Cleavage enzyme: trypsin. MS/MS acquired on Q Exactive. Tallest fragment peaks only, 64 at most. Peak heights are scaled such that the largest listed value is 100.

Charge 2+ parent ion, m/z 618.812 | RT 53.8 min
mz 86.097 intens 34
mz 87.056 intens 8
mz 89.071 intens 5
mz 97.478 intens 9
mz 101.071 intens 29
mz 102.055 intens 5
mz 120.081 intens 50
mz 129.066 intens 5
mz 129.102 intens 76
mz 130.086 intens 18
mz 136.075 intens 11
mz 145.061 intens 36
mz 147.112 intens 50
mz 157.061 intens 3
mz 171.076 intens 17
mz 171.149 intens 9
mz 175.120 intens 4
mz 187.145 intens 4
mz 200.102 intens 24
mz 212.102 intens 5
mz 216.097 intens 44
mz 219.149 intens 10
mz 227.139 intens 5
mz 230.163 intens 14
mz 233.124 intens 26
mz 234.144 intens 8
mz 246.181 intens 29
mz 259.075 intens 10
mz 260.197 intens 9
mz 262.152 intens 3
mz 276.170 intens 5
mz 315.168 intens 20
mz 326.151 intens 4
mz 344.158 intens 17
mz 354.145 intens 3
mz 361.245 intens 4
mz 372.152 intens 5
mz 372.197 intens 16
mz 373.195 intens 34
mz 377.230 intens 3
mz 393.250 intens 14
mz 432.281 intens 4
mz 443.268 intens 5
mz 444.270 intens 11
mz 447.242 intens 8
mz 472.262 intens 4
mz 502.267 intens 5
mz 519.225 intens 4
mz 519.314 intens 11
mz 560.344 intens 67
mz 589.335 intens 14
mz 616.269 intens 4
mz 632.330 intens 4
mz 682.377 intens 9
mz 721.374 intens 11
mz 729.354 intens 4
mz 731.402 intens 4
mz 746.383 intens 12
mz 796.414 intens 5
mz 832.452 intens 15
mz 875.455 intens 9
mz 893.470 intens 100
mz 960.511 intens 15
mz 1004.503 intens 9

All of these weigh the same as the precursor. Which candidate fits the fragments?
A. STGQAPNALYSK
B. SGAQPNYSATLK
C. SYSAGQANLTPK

SGAQPNYSATLK, labeled B.

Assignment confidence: near certain
Identified fragments: y1+ +K (147.112) | y2+ +L (260.197) | y3+ +T (361.245) | y4+ +A (432.281) | y5+ +S (519.314) | y6+ +Y (682.377) | y7+ +N (796.414) | y8+ +P (893.470) | y8++ (447.242) | b2+ +SG (145.061) | b3+ +A (216.097) | b4+ +Q (344.158) | y1-H2O+ (129.102) | y1-NH3+ (130.086) | y8-H2O+ (875.455) | y9-NH3+ (1004.503) | y9-H2O++ (502.267) | b4-H2O+ (326.151) | immonium L/I (86.097) | immonium N (87.056) | immonium Q (101.071) | immonium Y (136.075)